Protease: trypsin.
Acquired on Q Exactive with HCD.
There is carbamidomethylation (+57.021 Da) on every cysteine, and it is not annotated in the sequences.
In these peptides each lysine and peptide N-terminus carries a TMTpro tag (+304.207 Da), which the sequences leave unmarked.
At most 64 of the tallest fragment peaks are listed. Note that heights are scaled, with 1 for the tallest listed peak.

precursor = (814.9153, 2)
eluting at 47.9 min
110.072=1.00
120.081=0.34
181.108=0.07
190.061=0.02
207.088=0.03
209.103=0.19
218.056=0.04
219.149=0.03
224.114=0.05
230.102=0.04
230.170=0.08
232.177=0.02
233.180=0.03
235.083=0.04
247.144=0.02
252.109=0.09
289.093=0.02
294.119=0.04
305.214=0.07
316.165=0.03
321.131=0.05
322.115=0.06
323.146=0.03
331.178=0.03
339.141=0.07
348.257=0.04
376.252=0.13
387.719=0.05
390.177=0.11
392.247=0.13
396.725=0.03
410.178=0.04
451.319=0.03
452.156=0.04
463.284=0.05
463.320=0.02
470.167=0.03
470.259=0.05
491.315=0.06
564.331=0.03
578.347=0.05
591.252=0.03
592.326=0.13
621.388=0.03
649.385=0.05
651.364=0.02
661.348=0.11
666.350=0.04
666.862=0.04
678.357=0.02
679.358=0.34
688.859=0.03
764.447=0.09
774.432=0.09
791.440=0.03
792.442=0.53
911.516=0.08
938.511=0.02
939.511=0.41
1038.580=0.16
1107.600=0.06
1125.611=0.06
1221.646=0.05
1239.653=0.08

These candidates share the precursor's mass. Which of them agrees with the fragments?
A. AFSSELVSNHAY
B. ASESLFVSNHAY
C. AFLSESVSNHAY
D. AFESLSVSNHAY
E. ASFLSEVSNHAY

B
How many b and y ions does each candidate match? 8 for A, 12 for B, 8 for C, 8 for D and 10 for E.

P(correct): 99%
Peak annotations: 390.177 -> y3, 591.252 -> y5, 376.252 -> b1, 463.284 -> b2, 592.326 -> b3, 679.358 -> b4, 792.442 -> b5, 939.511 -> b6, 1038.580 -> b7, 1125.611 -> b8, 1239.653 -> b9, 688.859 -> b10^2, 661.348 -> b4-18, 774.432 -> b5-18, 1107.600 -> b8-18, 1221.646 -> b9-18, 348.257 -> a1, 564.331 -> a3, 651.364 -> a4, 764.447 -> a5, 911.516 -> a6, 181.108 -> internal HA-28, 209.103 -> internal HA, 219.149 -> internal FV-28, 224.114 -> internal NH-28, 247.144 -> internal FV, 252.109 -> internal NH, 321.131 -> internal SNH-18, 323.146 -> internal NHA, 339.141 -> internal SNH, 410.178 -> internal SNHA, 110.072 -> imm. H, 120.081 -> imm. F, 305.214 -> whole tag